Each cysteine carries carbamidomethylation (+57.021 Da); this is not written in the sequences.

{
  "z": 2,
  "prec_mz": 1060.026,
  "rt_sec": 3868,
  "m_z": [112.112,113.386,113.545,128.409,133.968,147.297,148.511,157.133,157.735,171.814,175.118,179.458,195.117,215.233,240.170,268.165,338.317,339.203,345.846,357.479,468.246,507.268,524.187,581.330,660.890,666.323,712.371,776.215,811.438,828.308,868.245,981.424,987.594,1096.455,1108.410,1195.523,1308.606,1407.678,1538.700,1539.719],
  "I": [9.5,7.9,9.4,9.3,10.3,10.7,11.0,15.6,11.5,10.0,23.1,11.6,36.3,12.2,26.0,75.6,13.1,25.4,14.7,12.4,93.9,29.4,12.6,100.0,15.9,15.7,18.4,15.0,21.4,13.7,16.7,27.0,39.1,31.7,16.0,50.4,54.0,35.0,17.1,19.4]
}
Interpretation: (+26)-IQAELMVLVDEDTEAFNR 90%
Modified residues: an acetaldehyde adduct on the N-terminus
Bond coverage: 11 of 17
Neutral mass: 2118.037 Da
Explained peaks: 112.112 [a1], 175.118 [y1], 240.170 [a2], 268.165 [b2], 339.203 [b3], 468.246 [b4], 507.268 [y4], 581.330 [b5], 712.371 [b6], 811.438 [b7], 981.424 [y8], 1096.455 [y9], 1195.523 [y10], 1308.606 [y11], 1407.678 [y12]

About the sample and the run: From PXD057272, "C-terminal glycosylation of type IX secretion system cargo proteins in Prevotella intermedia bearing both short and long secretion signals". Sampled organism(s): Prevotella intermedia ATCC 25611 = DSM 20706. Sample details: strain: ATCC 25611; medium: brain-heart infusion and tryptic soy broth with hemin, vitamin K and cysteine; time: 24 h growth. The proteins had been digested by trypsin. Spectra from Orbitrap Fusion Lumos.